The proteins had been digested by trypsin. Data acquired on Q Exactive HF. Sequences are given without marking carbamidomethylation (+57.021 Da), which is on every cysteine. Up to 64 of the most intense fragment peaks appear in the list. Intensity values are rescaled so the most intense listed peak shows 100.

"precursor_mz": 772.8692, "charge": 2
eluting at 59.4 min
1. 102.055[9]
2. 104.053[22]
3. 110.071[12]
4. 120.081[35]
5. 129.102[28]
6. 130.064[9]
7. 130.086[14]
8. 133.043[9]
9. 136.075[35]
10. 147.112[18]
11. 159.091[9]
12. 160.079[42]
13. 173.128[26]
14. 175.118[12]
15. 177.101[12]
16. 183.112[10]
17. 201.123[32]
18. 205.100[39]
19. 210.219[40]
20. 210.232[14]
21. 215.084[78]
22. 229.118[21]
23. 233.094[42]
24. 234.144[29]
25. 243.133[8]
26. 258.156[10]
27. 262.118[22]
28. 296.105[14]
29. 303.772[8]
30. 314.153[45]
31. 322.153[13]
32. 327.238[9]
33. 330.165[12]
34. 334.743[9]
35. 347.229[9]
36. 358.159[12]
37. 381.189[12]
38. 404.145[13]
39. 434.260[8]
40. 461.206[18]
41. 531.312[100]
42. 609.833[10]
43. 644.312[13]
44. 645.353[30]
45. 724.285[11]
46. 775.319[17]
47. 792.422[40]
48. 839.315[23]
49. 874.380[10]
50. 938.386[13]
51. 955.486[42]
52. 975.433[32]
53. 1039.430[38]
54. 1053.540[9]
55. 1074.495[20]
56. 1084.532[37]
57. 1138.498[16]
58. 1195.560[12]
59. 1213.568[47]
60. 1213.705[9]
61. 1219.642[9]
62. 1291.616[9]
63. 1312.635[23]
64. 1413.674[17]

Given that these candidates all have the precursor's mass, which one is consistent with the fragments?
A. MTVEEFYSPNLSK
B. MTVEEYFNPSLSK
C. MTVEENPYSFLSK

B fits best. For the b and y ions, the match counts are 11 for A, 14 for B and 10 for C.

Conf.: 99%
Fragment assignments:
- 102.055: imm E
- 104.053: imm M
- 120.081: imm F
- 129.102: y1-H2O+
- 130.086: y1-NH3+
- 136.075: imm Y
- 147.112: y1+
- 173.128: TV-CO internal
- 183.112: TV-H2O internal
- 201.123: TV internal
- 205.100: a2+
- 215.084: b2-H2O+
- 229.118: VE internal
- 233.094: b2+
- 234.144: y2+
- 314.153: b3-H2O+
- 330.165: TVE internal
- 347.229: y3+
- 358.159: VEE internal
- 434.260: y4+
- 461.206: b4+
- 531.312: y5+
- 645.353: y6+
- 792.422: y7+
- 955.486: y8+
- 1084.532: y9+
- 1195.560: y10-H2O+
- 1213.568: y10+
- 1312.635: y11+
- 1413.674: y12+
Likely interfering peptide: GFGFVTVDSAEDM(ox)R [z=2] - y1+ 175.118, b3+ 262.118, y2+ 322.153, y7+ 839.315, y8+ 938.386, y9+ 1039.430, y10+ 1138.498